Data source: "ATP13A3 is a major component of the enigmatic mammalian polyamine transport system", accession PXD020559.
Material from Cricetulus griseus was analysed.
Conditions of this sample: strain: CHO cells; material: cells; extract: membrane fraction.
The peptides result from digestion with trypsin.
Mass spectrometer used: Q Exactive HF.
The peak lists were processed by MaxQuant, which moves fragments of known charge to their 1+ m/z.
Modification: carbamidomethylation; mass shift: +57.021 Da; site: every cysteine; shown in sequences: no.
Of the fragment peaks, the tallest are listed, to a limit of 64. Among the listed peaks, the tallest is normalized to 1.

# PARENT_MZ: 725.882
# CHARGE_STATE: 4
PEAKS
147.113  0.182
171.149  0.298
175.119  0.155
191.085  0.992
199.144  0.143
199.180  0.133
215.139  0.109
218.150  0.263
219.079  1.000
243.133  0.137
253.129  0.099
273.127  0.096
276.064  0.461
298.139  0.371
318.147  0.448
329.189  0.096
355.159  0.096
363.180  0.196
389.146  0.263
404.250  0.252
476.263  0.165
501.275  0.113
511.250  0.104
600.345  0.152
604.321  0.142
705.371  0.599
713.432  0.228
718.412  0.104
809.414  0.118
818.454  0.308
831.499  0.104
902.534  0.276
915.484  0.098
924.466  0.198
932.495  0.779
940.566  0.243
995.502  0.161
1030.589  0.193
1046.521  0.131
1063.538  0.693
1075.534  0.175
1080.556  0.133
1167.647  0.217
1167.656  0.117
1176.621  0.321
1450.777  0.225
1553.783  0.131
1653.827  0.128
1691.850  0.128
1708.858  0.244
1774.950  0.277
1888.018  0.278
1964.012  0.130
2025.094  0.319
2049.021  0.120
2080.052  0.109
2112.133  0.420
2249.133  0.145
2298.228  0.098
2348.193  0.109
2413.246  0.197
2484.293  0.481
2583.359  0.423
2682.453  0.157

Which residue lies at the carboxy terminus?
K (lysine).

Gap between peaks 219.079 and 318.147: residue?
The match is valine (V): gap 99.068, residue mass 99.068.

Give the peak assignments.
147.113	y1 +K
218.150	y2 +A
404.250	y4 +SV
718.412	y7 +NSI
831.499	y8 +L
902.534	y9 +A
1030.589	y10 +Q
1167.647	y11 +H
1774.950	y16
2025.094	y18 +HI
2112.133	y19 +S
2298.228	y21 +SV
2413.246	y22 +D
2484.293	y23 +A
2583.359	y24 +V
2682.453	y25 +V
219.079	b2 +SM
318.147	b3 +V
191.085	a2
171.149	int(VV-CO)
199.144	int(VV)
215.139	int(IT)

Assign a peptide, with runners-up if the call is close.
SMVVADSVSHITQHLQHQALNSISVAK
Chance of being right: 0.99

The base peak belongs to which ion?
The ion observed at m/z 219.079 is b2. It represents the first 2 residues (SM), charge 1+.

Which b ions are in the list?
b2 and b3.

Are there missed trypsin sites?
There are none.

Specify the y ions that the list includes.
y1, y2, y4, y7, y8, y9, y10, y11, y16, y18, y19, y21, y22, y23, y24 and y25.